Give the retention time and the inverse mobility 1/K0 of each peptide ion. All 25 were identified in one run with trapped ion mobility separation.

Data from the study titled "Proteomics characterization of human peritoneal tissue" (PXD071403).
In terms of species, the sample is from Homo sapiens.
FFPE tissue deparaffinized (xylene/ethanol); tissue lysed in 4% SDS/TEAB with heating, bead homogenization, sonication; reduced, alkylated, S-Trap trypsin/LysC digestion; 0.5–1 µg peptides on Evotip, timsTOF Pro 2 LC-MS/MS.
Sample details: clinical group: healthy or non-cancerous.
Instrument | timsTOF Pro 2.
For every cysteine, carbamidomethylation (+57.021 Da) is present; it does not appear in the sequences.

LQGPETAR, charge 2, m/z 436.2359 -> 1/K0 0.784, RT 6.3 min
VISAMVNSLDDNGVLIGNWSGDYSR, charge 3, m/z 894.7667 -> 1/K0 1.011, RT 74.7 min
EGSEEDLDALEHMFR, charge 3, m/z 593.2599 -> 1/K0 0.841, RT 68.5 min
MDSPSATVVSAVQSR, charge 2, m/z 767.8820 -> 1/K0 1.026, RT 39.9 min
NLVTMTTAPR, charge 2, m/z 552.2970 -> 1/K0 0.887, RT 28.5 min
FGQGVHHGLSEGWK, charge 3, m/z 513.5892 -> 1/K0 0.882, RT 18.8 min
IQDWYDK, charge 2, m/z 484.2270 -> 1/K0 0.802, RT 25.9 min
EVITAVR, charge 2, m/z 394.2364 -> 1/K0 0.750, RT 13.9 min
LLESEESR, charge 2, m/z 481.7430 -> 1/K0 0.829, RT 9.1 min
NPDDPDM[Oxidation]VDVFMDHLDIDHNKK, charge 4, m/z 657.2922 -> 1/K0 0.884, RT 54.8 min
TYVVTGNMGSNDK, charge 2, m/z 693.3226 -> 1/K0 0.981, RT 19.2 min
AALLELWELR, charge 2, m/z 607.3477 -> 1/K0 0.928, RT 75.9 min
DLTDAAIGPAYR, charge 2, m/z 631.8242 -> 1/K0 0.934, RT 40.4 min
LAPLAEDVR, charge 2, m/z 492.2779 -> 1/K0 0.846, RT 26.8 min
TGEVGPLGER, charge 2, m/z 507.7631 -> 1/K0 0.819, RT 17.8 min
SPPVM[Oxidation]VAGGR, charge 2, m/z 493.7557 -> 1/K0 0.811, RT 8.7 min
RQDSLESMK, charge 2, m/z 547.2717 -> 1/K0 0.865, RT 7.9 min
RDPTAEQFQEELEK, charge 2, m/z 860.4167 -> 1/K0 1.071, RT 35.6 min
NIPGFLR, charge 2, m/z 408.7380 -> 1/K0 0.778, RT 45.8 min
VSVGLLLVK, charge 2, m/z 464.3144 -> 1/K0 0.832, RT 55.1 min
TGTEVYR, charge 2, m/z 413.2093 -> 1/K0 0.774, RT 5.9 min
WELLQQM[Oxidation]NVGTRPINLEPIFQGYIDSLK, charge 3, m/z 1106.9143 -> 1/K0 1.056, RT 85.5 min
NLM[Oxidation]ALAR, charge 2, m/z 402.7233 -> 1/K0 0.762, RT 16.4 min
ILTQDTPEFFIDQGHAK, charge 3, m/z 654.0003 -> 1/K0 0.926, RT 53.3 min
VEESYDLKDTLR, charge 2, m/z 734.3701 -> 1/K0 1.066, RT 30.9 min